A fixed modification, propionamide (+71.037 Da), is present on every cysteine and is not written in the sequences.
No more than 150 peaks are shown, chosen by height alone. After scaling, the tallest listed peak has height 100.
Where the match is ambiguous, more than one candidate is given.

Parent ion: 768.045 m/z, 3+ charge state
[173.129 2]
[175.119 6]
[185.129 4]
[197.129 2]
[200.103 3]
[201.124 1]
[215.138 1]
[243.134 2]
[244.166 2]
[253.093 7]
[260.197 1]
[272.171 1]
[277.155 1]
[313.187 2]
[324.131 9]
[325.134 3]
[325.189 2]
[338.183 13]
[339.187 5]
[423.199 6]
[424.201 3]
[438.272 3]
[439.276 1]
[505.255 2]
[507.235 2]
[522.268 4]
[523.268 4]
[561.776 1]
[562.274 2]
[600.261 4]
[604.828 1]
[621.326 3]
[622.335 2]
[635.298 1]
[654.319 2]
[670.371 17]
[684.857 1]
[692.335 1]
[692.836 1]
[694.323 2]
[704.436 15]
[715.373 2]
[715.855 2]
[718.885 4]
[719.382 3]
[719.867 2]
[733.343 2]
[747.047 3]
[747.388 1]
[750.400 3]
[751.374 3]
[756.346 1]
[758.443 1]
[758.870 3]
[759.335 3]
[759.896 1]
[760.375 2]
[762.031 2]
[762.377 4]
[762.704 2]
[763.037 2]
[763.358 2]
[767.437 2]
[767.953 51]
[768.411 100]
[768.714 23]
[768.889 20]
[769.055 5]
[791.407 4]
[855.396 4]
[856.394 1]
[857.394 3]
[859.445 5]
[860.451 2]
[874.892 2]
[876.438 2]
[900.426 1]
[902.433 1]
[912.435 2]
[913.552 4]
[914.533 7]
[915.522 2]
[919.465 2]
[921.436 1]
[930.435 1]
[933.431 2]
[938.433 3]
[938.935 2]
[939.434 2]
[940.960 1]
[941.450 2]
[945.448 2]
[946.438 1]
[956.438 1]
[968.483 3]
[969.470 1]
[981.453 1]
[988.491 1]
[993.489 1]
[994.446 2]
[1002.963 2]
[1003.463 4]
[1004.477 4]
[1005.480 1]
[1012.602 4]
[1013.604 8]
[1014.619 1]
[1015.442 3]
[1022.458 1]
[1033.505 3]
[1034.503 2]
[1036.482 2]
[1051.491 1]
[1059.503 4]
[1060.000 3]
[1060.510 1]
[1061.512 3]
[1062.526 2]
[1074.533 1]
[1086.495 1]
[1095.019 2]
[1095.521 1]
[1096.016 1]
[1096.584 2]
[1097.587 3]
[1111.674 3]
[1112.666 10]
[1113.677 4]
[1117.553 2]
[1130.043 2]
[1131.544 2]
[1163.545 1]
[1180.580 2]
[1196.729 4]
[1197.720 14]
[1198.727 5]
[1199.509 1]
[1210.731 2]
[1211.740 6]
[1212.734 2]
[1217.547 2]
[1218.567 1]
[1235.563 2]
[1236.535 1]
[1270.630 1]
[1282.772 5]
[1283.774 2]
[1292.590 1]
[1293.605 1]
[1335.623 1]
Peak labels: y2 +LK = 260.197; y6 = 791.407; y7 +Q = 919.465; y8 +N = 1033.505; y9 +F = 1180.580; y15^2 = 938.433; y16^2 +E = 1002.963; y17^2 +L = 1059.503; y18^2 +A = 1095.019; b2 +IA = 185.129; b9 = 993.489; b10^2 +E = 561.776; b12^2 +FN = 692.335; y7-NH3 = 902.433; y9-NH3 = 1163.545; y10-NH3 = 1292.590; y16-NH3^2 = 994.446; y18-NH3^2 = 1086.495; precursor-H2O^3 = 762.031; precursor-NH3^3 = 762.377; b12^2 M+1 = 692.836; y15^2 M+1 = 938.935; y15^2 M+2 = 939.434; y8 M+1 = 1034.503; y17^2 M+1 = 1060.000; y17^2 M+2 = 1060.510; y18^2 M+1 = 1095.521; y18^2 M+2 = 1096.016
Peptide candidates:
1. IALEKGDHEEFNQCQTQLK (probable, 90%)
Modifications: only the fixed ones; Formula: C98H156N28O34S; Monoisotopic mass: 2301.1059 Da; Matched intensity: 9%; Cleavages seen: 10 of 18; Species: Homo sapiens

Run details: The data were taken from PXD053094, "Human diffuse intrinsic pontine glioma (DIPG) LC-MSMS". Organism: Homo sapiens. For digestion, trypsin was used. MS2 spectra: HCD, acquired on Q Exactive HF.